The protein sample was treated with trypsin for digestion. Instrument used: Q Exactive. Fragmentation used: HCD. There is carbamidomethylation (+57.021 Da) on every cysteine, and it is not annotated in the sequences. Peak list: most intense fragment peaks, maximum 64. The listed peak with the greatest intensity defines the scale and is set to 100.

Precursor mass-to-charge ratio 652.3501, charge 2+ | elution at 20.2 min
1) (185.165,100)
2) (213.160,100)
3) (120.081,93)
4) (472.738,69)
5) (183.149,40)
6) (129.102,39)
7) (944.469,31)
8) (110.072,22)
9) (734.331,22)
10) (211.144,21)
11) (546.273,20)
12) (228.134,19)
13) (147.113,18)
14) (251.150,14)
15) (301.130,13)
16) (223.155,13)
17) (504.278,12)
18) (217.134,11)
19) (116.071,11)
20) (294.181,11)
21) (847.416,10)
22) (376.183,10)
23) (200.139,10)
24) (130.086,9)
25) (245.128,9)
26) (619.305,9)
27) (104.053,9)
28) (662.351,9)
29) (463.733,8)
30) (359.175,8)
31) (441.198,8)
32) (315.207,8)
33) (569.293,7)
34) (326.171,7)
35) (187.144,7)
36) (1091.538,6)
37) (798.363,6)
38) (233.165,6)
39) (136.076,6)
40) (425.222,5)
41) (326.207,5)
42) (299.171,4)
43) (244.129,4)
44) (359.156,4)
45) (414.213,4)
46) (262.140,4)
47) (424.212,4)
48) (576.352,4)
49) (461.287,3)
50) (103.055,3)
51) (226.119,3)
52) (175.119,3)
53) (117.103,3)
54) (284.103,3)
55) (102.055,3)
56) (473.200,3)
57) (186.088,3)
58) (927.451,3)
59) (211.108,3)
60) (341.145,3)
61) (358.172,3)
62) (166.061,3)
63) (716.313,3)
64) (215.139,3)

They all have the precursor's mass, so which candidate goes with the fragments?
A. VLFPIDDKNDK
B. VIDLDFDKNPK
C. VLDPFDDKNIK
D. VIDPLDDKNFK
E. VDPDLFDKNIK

Candidate A. The b and y ion matches total 13 for A, 4 for B, 4 for C, 6 for D and 1 for E.

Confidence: very high, 99%
Marked peaks: 120.081 is imm(F), 129.102 is y1-H2O, 130.086 is y1-NH3, 147.113 is y1, 183.149 is int PI-CO, 185.165 is a2, 211.144 is int PI, 213.160 is b2, 217.134 is int FP-CO, 244.129 is y2-H2O, 245.128 is int FP, 262.140 is y2, 326.171 is int PID, 358.172 is y3-H2O, 359.156 is y3-NH3, 376.183 is y3, 424.212 is y7++, 441.198 is int PIDD, 463.733 is y8-H2O++, 472.738 is y8++, 473.200 is int DDKN, 504.278 is y4, 546.273 is y9++, 569.293 is int PIDDK, 619.305 is y5, 734.331 is y6, 847.416 is y7, 927.451 is y8-NH3, 944.469 is y8, 1091.538 is y9